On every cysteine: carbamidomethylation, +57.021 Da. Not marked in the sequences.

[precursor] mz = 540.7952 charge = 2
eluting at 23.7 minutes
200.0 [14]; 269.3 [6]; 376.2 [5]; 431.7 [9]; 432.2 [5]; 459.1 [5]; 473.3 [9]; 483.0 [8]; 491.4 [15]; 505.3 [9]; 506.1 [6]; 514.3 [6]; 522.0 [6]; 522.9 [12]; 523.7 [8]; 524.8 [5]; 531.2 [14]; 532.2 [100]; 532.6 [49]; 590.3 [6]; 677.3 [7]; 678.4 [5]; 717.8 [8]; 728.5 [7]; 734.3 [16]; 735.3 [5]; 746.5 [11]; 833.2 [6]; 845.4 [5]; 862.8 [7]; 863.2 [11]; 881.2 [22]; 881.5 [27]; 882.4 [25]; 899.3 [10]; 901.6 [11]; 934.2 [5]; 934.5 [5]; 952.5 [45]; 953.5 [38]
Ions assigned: 491.4 = y5, 677.3 = y6 +W, 734.3 = y7 +G, 881.5 = y8 +F, 952.5 = y9 +A, 200.0 = b2 +KA, 590.3 = b5 +FGW, 746.5 = b7 +GV, 833.2 = b8 +S, 473.3 = y5-H2O, 728.5 = b7-H2O, 376.2 = a4, 532.2 = precursor-H2O(2+), 532.6 = precursor-NH3(2+), 735.3 = y7+i
ID: KAFGWGVSTK [0.99]
PTMs: none
Elemental formula: C51H77N13O13
Theoretical neutral mass: 1079.5764 Da
Mass error: -0.5 ppm
Cleavages seen: 7 of 9
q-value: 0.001
Protein: PRIT domain-containing protein (A0AAU7BBB6)
Location: 3114-3123
Order not shown by the fragments: G6-V7, T9-K10

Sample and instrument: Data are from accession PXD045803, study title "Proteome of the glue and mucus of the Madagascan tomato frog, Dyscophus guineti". Sample organism: Dyscophus guineti. Experimental condition: time: adult. Proteins were proteolysed with trypsin. Acquisition instrument: Q Exactive. Fragments were measured at unit resolution, so match them within 0.5 m/z.